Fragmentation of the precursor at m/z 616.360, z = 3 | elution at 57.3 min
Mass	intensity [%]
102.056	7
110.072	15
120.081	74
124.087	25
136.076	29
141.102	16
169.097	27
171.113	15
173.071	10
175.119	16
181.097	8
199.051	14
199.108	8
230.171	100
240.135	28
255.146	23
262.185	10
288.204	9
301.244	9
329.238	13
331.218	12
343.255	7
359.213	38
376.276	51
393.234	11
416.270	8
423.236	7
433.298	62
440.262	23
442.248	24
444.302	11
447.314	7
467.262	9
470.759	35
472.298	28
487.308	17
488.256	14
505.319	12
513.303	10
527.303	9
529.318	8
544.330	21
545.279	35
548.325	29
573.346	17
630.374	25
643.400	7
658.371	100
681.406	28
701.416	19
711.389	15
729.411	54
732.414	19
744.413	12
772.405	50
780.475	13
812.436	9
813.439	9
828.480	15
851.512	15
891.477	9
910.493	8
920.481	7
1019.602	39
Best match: [+229.1629]-VSAGNAVPAAVGAIPAPR
How sure: fairly high
Mods: a TMT 6/10/11-plex tag on the N-terminus
Elemental formula: C79[13C]4H140N23[15N]O23
Intensity explained: 41%
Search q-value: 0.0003
Protein match: ADP-ribosylation factor-binding protein GGA2 (Gga2, Q6P5E6)
Taxon: Mus musculus
Precursor neutral mass: 1846.058 Da
Order not fixed by the main ion series: P8-A9, G12-I14, P15-P17
Matched peaks:
175.119 y(1)
230.171 intact tag
240.135 internal PAA
255.146 y(2)-NH3
301.244 a(1)
329.238 b(1)
416.270 b(2)
423.236 y(4)-NH3
440.262 y(4)
467.262 internal PAAVGA
487.308 b(3)
544.330 b(4)
630.374 a(5)
658.371 b(5)
681.406 y(7)
701.416 a(6)
729.411 b(6)
780.475 y(8)
828.480 b(7)
851.512 y(9)
1019.602 y(11)

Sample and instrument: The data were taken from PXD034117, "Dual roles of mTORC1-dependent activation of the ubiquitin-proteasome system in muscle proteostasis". The biological source of the sample is Mus musculus. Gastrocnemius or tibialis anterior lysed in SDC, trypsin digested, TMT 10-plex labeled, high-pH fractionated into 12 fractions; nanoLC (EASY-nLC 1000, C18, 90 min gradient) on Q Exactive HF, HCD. Sample conditions: material: skeletal muscle. Digestion: trypsin. Analysis was carried out on Q Exactive HF.